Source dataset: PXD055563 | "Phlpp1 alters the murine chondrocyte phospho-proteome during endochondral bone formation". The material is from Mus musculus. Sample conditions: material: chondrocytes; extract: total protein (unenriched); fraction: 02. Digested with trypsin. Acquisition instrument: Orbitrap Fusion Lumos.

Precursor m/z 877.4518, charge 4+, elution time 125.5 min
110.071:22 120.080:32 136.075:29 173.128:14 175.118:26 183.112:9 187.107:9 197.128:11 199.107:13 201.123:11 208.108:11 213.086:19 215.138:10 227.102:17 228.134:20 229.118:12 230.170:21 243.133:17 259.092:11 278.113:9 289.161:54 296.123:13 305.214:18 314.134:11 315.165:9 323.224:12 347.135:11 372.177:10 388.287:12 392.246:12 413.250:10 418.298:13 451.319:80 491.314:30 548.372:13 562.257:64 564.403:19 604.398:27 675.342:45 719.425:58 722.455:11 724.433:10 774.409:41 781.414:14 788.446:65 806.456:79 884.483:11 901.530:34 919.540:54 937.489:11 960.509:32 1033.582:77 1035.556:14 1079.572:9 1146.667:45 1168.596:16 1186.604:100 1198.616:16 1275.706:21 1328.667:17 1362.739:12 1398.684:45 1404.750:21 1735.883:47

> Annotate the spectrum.
175.12 [y1 +R], 289.16 [y3 +GG], 562.26 [y6 +GTD], 675.34 [y7 +L], 774.41 [y8 +V], 960.51 [y10 +SV], 1186.60 [y12 +PE], 1398.68 [y14 +PD], 392.25 [b1 +[TMTpro]-S], 491.31 [b2 +V], 604.40 [b3 +L], 719.43 [b4 +D], 806.46 [b5 +S], 919.54 [b6 +L], 1033.58 [b7 +N], 1146.67 [b8 +L], 1275.71 [b9 +E], 1404.75 [b10 +E], 1168.60 [y12-18], 788.45 [b5-18], 901.53 [b6-18], 173.13 [SL-28 internal], 183.11 [SL-18 internal], 187.11 [SV internal], 199.11 [PE-28 internal], 201.12 [SL internal], 213.09 [PD internal], 215.14 [LE-28 internal], 227.10 [PE internal], 228.13 [LN internal], 229.12 [LD internal], 243.13 [LE internal], 259.09 [EE internal], 278.11 [YN internal], 296.12 [PES-18 internal], 314.13 [PES internal], 315.17 [SLN internal], 372.18 [LEE internal], 136.08 [imm Y], 305.21 [tag ion]

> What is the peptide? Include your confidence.
[TMTpro]-SVLDSLNLEEIYNSVQPDPESVVLGTDGGR
Assignment confidence: firm, 99%

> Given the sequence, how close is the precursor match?
The m/z should be 877.4510 in theory, so the error is +0.9 ppm.

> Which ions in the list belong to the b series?
b1, b2, b3, b4, b5, b6, b7, b8, b9 and b10.